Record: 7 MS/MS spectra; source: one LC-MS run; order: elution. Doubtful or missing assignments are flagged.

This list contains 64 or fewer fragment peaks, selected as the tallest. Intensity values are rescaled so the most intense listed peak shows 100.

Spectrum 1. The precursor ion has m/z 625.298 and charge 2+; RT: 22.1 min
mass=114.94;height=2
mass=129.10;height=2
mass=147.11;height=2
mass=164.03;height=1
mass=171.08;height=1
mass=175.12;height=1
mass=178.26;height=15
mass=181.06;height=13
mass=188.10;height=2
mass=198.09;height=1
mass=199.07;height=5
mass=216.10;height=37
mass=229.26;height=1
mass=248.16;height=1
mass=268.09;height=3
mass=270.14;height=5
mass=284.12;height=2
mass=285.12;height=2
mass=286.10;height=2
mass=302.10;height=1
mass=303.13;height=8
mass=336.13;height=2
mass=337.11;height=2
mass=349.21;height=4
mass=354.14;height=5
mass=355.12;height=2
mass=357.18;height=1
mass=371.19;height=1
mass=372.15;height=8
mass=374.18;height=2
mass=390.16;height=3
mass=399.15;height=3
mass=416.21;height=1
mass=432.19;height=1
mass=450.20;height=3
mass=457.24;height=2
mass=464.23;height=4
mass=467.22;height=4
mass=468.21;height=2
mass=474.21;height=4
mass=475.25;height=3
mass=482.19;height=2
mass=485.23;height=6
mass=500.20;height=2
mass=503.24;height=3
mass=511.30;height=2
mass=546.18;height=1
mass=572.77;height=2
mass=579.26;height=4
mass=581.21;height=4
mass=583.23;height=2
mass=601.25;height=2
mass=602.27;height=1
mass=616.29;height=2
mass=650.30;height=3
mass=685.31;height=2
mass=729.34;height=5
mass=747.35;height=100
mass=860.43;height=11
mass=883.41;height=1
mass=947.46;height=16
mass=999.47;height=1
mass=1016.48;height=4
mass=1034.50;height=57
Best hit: SQSSLPADDTTK (firm, 99%)
Intensity explained: 76% | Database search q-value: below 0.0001 | Source protein: Adenylate kinase isoenzyme 5 (AK5, A0A096N7X5) | Position in protein: 501-512 | Observed mass: 1248.581 Da
Fragment annotation: y(1) = 147.11, y(2) = 248.16, y(3) = 349.21, y(4) = 464.23, y(5) = 579.26, y(6) = 650.30, y(7) = 747.35, y(7)^2+ = 374.18, y(8) = 860.43, y(9) = 947.46, y(10) = 1034.50, b(2) = 216.10, b(3) = 303.13, b(4) = 390.16, b(5) = 503.24, y(1)-H2O = 129.10, y(7)-H2O = 729.34, y(10)-H2O = 1016.48, y(11)-H2O^2+ = 572.77, b(2)-H2O = 198.09, b(2)-NH3 = 199.07, b(3)-H2O = 285.12, b(3)-NH3 = 286.10, b(4)-H2O = 372.15, b(5)-H2O = 485.23, a(2) = 188.10, a(5) = 475.25, parent-H2O^2+ = 616.29, internal PAD = 284.12, internal PADDTT = 601.25
Another precursor seems to contribute: ADDPTM[Oxidation]GEGPDK (2+, m/z 624.76): b(3) = 302.10, b(4) = 399.15, y(4) = 416.21, b(5) = 500.20, y(6) = 602.27

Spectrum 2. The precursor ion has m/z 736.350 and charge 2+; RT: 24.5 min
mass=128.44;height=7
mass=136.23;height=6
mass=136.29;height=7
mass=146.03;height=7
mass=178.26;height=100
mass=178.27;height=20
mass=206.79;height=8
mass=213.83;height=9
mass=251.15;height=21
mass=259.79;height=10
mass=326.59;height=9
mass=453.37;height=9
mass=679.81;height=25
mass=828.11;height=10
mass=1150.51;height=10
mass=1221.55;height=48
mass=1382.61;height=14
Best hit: LHAEGTEC[Carbamidomethyl]LQASR (good, 90%)
Intensity explained: 33% | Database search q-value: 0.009 | Source protein: Acylglycerol kinase, mitochondrial (AGK, A0A096NFB7) | Position in protein: 358-370 | Observed mass: 1470.685 Da
Fragment annotation: y(10) = 1150.51, y(11) = 1221.55, y(12)^2+ = 679.81, b(2) = 251.15

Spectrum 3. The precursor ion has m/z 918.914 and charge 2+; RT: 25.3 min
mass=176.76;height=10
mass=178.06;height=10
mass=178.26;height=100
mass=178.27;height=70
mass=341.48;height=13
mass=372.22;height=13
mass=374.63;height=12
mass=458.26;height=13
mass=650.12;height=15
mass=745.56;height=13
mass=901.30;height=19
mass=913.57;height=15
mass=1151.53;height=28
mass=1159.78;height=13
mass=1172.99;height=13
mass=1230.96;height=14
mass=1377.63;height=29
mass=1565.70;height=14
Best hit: DKESPEPEENPSPEPR (tentative, 60%)
Observed mass: 1835.813 Da
Fragment annotation: y(10) = 1151.53, y(12) = 1377.63

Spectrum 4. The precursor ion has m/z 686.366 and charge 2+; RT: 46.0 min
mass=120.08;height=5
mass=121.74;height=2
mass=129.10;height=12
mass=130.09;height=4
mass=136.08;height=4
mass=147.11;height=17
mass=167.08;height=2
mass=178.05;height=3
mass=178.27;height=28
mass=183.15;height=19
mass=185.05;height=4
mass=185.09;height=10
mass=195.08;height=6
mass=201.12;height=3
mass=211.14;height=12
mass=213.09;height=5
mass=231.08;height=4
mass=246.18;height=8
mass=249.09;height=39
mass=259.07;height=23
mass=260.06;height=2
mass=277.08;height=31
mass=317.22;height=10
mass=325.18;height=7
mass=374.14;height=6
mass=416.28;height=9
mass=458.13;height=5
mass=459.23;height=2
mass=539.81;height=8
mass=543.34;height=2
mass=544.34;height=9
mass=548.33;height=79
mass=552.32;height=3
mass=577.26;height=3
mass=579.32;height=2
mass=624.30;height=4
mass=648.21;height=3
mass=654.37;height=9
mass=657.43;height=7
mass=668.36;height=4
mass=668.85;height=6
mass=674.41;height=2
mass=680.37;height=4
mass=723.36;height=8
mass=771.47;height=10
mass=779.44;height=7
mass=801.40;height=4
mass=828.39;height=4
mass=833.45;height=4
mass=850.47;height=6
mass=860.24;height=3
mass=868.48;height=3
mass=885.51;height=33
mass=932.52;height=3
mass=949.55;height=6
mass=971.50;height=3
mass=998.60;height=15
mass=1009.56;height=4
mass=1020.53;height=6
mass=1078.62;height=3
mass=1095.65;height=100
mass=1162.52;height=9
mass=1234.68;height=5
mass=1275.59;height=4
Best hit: M[Oxidation]EPLNNLQVAVK (firm, 99%)
Intensity explained: 73% | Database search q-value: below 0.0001 | Observed mass: 1370.717 Da
Fragment annotation: y(1) = 147.11, y(2) = 246.18, y(3) = 317.22, y(4) = 416.28, y(5) = 544.34, y(6) = 657.43, y(7) = 771.47, y(8) = 885.51, y(9) = 998.60, y(10) = 1095.65, y(10)^2+ = 548.33, b(2) = 277.08, b(3) = 374.14, b(7) = 828.39, y(1)-H2O = 129.10, y(1)-NH3 = 130.09, y(8)-NH3 = 868.48, y(10)-NH3 = 1078.62, y(10)-NH3^2+ = 539.81, b(2)-CH4SO = 213.09, b(2)-H2O = 259.07, a(2) = 249.09, parent-CH4SO^2+ = 654.37, internal PL-CO = 183.15, internal PL = 211.14, internal PLN = 325.18, internal PLNNL = 552.32, internal PLNNLQ = 680.37

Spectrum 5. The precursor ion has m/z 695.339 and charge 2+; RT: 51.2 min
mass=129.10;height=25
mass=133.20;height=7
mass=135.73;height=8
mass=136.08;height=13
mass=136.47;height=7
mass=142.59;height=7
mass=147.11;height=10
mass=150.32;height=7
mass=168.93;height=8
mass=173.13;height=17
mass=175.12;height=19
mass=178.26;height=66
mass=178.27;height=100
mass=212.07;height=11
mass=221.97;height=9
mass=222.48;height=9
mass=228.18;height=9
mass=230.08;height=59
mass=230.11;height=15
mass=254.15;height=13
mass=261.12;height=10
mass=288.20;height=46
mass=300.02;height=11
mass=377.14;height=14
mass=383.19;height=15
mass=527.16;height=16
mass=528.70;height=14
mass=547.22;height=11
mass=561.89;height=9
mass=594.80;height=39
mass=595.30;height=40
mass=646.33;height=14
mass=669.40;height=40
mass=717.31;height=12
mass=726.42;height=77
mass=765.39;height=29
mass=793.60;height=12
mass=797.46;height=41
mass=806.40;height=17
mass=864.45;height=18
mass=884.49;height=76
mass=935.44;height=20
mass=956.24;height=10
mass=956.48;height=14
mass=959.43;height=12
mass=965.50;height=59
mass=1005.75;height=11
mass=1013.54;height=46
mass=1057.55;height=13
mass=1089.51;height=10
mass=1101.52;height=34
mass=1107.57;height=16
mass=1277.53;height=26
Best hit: DNFESAGPLANVR (firm, 99%)
Intensity explained: 31% | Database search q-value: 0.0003 | Source protein: Nitric oxide synthase 1 (NOS1, A0A096N287) | Position in protein: 905-917 | Observed mass: 1388.663 Da
Fragment annotation: y(1) = 175.12, y(6) = 669.40, y(7) = 726.42, y(8) = 797.46, y(9) = 884.49, y(10) = 1013.54, b(2) = 230.08, b(3) = 377.14, b(2)-H2O = 212.07

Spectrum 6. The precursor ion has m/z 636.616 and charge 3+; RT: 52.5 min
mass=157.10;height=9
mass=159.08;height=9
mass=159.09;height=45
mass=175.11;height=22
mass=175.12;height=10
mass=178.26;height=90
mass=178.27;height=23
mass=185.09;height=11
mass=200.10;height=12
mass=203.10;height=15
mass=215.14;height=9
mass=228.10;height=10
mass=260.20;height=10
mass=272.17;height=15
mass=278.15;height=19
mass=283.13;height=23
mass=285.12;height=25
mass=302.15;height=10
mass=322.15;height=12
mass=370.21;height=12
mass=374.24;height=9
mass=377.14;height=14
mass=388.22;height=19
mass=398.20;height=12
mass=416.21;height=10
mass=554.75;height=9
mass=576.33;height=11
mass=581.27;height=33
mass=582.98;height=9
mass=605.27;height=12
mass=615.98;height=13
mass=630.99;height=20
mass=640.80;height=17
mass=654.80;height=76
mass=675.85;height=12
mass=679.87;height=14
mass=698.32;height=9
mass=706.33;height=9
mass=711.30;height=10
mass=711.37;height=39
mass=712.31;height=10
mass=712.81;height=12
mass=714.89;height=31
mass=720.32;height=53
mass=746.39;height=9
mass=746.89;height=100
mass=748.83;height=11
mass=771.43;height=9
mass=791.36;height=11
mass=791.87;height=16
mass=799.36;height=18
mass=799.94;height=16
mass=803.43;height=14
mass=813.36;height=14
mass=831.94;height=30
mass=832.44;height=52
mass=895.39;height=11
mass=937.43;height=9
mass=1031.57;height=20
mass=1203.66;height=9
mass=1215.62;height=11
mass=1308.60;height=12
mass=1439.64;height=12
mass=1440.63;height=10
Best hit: TTEEAIHANHGFMWYT (good, 90%)
Intensity explained: 25% | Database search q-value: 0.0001 | Source protein: NADH dehydrogenase [ubiquinone] 1 alpha subcomplex subunit 13 (NDUFA13, A0A0A0MWK0) | Position in protein: 129-144 | Observed mass: 1906.826 Da
Fragment annotation: y(2) = 283.13, b(2) = 203.10, b(11)^2+ = 581.27, b(12) = 1308.60, b(12)^2+ = 654.80, b(13) = 1439.64, b(13)^2+ = 720.32, b(14)^2+ = 813.36, b(2)-H2O = 185.09, a(2) = 175.11, imm(W) = 159.09

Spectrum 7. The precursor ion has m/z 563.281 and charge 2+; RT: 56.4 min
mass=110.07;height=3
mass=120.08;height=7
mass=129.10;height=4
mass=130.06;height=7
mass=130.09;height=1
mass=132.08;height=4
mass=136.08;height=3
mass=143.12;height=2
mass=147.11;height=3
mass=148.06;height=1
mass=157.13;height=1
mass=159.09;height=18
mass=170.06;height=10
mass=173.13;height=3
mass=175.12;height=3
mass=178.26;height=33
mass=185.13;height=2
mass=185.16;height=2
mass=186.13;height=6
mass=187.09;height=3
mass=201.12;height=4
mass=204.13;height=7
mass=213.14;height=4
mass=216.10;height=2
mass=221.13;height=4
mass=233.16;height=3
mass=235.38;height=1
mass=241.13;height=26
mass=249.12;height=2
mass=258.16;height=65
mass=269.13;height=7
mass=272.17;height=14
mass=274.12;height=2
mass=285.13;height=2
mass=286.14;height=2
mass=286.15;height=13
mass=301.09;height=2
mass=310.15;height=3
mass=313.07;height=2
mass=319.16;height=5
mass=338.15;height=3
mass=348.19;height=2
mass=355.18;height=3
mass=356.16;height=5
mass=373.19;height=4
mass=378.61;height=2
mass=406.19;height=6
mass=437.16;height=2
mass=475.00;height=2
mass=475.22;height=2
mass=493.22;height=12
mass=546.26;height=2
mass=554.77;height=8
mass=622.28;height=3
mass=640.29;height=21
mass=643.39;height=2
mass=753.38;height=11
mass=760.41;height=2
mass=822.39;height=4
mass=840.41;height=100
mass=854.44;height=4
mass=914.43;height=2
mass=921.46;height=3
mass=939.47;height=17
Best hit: WVSIFSSDGK (firm, 99%)
Intensity explained: 65% | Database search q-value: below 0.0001 | Source protein: Tripartite motif-containing protein 2 (TRIM2, A0A2I3N4T3) | Position in protein: 583-592 | Observed mass: 1124.547 Da
Fragment annotation: y(1) = 147.11, y(2) = 204.13, y(3) = 319.16, y(4) = 406.19, y(5) = 493.22, y(6) = 640.29, y(7) = 753.38, y(8) = 840.41, y(9) = 939.47, b(2) = 286.15, b(3) = 373.19, y(1)-H2O = 129.10, y(1)-NH3 = 130.09, y(6)-H2O = 622.28, y(8)-H2O = 822.39, y(9)-H2O = 921.46, b(3)-H2O = 355.18, a(2) = 258.16, parent-NH3^2+ = 554.77, internal SI-CO = 173.13, internal SI = 201.12, internal SIF = 348.19, internal FSSD = 437.16, imm(F) = 120.08, imm(W) = 159.09

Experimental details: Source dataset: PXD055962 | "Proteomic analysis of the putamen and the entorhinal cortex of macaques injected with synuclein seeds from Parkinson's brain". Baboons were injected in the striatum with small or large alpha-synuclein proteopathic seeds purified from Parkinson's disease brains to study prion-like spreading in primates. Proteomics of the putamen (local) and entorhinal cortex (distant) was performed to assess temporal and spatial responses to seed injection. Sample details: organism: Papio (baboon). The digest was prepared with trypsin. Recorded with HCD fragmentation (instrument: Orbitrap Fusion Lumos).